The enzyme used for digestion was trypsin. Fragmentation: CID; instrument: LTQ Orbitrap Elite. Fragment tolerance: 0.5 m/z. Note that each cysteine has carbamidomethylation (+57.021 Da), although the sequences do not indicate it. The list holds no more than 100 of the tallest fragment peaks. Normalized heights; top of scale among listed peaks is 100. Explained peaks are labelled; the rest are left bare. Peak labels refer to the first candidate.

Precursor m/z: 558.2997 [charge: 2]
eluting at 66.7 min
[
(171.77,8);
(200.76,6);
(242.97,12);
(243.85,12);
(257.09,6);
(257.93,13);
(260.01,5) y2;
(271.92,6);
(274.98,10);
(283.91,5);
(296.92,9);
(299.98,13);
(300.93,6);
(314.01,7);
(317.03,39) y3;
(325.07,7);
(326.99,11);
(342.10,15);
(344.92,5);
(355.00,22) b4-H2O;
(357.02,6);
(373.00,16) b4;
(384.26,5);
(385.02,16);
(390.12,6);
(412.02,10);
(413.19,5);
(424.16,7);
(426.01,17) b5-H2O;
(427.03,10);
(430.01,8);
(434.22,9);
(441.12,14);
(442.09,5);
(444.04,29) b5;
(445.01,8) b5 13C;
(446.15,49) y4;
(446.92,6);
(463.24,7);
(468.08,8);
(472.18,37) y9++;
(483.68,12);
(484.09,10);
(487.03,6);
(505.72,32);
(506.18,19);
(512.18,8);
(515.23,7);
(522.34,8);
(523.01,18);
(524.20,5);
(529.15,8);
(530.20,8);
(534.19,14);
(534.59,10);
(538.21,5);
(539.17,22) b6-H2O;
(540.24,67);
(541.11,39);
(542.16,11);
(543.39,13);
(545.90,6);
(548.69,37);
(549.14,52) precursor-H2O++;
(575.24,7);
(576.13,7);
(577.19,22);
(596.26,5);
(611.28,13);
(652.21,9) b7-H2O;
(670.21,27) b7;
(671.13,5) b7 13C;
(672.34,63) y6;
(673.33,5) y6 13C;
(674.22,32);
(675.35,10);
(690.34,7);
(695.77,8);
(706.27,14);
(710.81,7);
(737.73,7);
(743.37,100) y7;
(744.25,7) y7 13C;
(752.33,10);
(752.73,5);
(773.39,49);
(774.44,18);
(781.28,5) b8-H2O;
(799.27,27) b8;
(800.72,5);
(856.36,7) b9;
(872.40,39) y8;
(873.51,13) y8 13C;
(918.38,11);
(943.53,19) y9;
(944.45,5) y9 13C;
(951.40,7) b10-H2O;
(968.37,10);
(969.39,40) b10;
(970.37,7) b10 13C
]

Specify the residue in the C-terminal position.
K, that is, lysine.

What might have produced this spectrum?
GDAEAILEGLK - confident, 99%

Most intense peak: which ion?
Ion: y7. m/z: 743.37. Corresponds to the last 7 residues (AILEGLK), charge 1+.